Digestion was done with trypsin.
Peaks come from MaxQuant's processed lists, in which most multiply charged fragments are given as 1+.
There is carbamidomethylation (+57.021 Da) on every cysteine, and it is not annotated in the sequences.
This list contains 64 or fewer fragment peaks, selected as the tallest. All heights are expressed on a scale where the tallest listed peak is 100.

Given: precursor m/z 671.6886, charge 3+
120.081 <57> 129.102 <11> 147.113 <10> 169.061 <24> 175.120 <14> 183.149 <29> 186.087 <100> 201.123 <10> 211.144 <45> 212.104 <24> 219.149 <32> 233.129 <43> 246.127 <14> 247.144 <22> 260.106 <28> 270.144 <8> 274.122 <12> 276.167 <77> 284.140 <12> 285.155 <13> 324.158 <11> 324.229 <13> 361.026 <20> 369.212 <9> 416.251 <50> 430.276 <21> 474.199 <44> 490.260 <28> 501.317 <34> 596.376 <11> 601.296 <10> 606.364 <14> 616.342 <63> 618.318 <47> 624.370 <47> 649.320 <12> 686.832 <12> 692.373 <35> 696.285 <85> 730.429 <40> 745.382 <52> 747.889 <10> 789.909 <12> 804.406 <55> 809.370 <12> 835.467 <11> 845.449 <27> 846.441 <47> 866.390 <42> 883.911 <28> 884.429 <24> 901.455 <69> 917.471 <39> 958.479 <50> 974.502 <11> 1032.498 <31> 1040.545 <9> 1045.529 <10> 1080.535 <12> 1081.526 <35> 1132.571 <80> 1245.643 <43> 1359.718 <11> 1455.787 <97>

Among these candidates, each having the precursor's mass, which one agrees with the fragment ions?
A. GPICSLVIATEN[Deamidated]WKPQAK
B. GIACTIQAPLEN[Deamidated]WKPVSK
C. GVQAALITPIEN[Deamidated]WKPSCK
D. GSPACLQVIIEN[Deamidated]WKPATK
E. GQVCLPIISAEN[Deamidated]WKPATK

It's E: GQVCLPIISAEN[Deamidated]WKPATK.

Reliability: 0.99
Peak identities: y1-H2O 129.102, y1 147.113, b2-NH3 169.061, b2 186.087, b3 285.155, LPI internal 324.229, y4 416.251, y6 730.429, y7 845.449, y8 974.502, y9 1045.529, y10 1132.571, y11 1245.643, y13 1455.787
Probably mixed in: APTVVGVPNFNATEDAAALR/3 at m/z 671.68, with y1 175.120, b3 270.144, b4 369.212, y4 430.276, y5 501.317, y6 616.342, b7 624.370, y7 745.382, b9 835.467, y9 917.471